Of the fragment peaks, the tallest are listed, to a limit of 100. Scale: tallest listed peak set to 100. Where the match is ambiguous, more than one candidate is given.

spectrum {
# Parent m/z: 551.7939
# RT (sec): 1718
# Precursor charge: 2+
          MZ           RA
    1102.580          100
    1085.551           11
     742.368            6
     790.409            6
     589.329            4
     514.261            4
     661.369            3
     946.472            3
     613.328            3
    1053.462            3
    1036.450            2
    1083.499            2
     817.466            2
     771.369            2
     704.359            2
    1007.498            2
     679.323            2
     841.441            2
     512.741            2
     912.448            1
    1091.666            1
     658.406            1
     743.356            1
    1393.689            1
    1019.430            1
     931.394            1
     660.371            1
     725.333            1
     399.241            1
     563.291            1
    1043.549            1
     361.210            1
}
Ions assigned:
mz,ion
589.329,y_5
704.359,y_6 +D
946.472,y_8 +EL
399.241,b_3 +REL
514.261,b_4 +D
613.328,b_5 +V
742.368,b_6 +E
841.441,b_7 +V
725.333,b_6-NH3
1102.580,p
Match: RELDVEVSR (0.99)
PTMs: none
Molecular formula: C45H79N15O17
Matched intensity: 71%
Cleavages seen: 6 of 8
Protein match: Periplakin (PPL, O60437)
Precursor neutral mass: 1101.573 Da
Order not fixed by the main ion series: E2-L3, S8-R9

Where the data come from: Sample organism: Homo sapiens. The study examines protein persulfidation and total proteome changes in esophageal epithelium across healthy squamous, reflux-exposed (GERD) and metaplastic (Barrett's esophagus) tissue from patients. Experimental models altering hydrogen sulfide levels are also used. Experimental condition: material: esophageal biopsy. Proteins were proteolysed with trypsin. Mass spectrometer used: timsTOF Pro 2.